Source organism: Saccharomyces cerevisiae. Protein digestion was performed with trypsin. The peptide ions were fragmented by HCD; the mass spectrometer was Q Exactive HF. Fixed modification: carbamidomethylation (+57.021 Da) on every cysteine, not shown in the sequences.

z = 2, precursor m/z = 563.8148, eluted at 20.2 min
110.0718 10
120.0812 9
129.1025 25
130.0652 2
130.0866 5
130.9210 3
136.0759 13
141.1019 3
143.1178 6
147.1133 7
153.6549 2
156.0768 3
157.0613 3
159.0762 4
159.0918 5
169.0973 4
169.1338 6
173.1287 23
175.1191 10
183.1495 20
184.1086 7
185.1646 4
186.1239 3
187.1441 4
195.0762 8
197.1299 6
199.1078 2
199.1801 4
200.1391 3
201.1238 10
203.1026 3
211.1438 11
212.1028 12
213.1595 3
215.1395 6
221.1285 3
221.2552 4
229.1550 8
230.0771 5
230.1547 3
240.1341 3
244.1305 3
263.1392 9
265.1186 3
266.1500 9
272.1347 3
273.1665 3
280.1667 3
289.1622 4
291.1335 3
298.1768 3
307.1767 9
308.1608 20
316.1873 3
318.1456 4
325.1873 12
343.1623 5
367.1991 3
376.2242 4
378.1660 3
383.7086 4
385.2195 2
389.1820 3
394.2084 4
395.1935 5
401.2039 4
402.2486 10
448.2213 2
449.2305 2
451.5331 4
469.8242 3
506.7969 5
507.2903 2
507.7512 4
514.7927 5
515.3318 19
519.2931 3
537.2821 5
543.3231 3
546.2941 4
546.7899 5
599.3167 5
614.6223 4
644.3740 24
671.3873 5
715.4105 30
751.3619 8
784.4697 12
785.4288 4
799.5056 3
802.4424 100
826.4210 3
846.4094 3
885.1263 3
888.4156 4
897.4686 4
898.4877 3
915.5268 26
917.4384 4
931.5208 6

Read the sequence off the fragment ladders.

Precursor record: m/z 563.8148 | charge 2+ | neutral mass 1125.615 Da.

y series, C-terminal residue first, counted from water plus a proton (19.018):
y1 175.1191: +156.1013 = R
y2 289.1622: +114.0431 = N
y3 402.2486: +113.0864 = L/I
y4 515.3318: +113.0832 = L/I
y5 644.3740: +129.0422 = E
y6 715.4105: +71.0365 = A
y7 802.4424: +87.0319 = S
y8 915.5268: +113.0844 = L/I
Gap from the last y ion to MH+: 211.10 = a gap consistent with N + P

Reading from the N-terminal end, the b series starts at a proton (1.007):
b2 212.1028: +211.0955 = a gap consistent with N + P
b3 325.1873: +113.0845 = L/I

These steps get as far as [211.0955]LSAELLNR, leaving the gaps open. Each L may be isoleucine.

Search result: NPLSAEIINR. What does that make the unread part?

The gap of 211.0955 is NP, calculated 211.096.
Total: 1125.614 Da calculated, 1125.615 Da from the precursor.

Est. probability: 0.99
Assignments:
159.0762,SA internal
173.1287,LS-CO internal
175.1191,y1
183.1495,PL-CO internal
184.1086,a2
195.0762,b2-NH3
201.1238,LS internal
211.1438,PL internal
212.1028,b2
272.1347,y2-NH3
280.1667,PLS-H2O internal
289.1622,y2
298.1768,PLS internal
307.1767,b3-H2O
308.1608,b3-NH3
325.1873,b3
385.2195,y3-NH3
394.2084,b4-H2O
395.1935,b4-NH3
401.2039,LSAE internal
402.2486,y3
506.7969,y9^2+
515.3318,y4
644.3740,y5
715.4105,y6
802.4424,y7
915.5268,y8